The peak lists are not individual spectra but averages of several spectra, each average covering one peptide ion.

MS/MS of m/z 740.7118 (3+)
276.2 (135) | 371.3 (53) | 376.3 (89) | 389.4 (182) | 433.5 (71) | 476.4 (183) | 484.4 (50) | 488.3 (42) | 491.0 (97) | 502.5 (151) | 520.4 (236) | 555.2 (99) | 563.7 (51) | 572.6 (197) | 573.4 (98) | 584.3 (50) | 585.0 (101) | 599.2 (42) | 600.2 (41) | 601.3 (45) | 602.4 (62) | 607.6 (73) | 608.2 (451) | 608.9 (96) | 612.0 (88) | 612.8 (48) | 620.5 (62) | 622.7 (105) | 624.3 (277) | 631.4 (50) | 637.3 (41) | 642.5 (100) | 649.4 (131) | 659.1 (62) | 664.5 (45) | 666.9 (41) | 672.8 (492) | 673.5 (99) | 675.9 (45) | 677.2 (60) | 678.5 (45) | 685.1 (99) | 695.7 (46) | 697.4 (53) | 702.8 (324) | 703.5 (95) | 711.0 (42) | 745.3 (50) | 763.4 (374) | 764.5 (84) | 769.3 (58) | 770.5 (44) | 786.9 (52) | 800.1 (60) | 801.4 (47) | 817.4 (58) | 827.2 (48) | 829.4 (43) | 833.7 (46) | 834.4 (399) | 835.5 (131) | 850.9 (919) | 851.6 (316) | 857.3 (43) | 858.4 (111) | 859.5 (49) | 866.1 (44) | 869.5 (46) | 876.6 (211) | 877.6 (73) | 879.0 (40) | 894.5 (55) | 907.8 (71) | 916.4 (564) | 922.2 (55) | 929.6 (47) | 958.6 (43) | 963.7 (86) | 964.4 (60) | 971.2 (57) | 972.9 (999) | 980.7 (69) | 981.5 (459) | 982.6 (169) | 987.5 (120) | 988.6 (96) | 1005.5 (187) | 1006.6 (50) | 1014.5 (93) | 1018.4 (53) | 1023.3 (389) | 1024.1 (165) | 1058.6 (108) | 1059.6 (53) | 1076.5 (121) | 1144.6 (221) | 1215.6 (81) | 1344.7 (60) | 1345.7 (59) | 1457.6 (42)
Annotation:
y2 276.2
y3 389.4
y4 520.4
y5 649.4
y6 763.4
y7 876.6
y8 1005.5
y9 1076.5
y10²⁺ 620.5
y14²⁺ 829.4
b2 476.4
b4 678.5
b6 834.4
b7 981.5
b8 1144.6
b9 1215.6
b9²⁺ 608.2
b10 1344.7
b10²⁺ 672.8
b13²⁺ 850.9
b14²⁺ 916.4
b15²⁺ 972.9
b16²⁺ 1023.3
y3-H2O 371.3
y5-H2O 631.4
y7-H2O 858.4
y9-H2O 1058.6
y11-H2O²⁺ 685.1
b16-H2O²⁺ 1014.5
y6 13C 764.5
b6 13C 835.5
y7 13C 877.6
b7 13C 982.6
y8 13C 1006.6
b10 13C 1345.7
Peptide: (tmt)-FVSDGVFYAELNEMLTR [99%]
Mods: a TMT 6/10/11-plex tag on the N-terminus
Bond coverage: 14 of 16
Order not fixed by the main ion series: F1-V2, G5-V6

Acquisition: This one is from Zea mays. Spectra were acquired by CID fragmentation. MS2 resolution: low (0.5 m/z tolerance).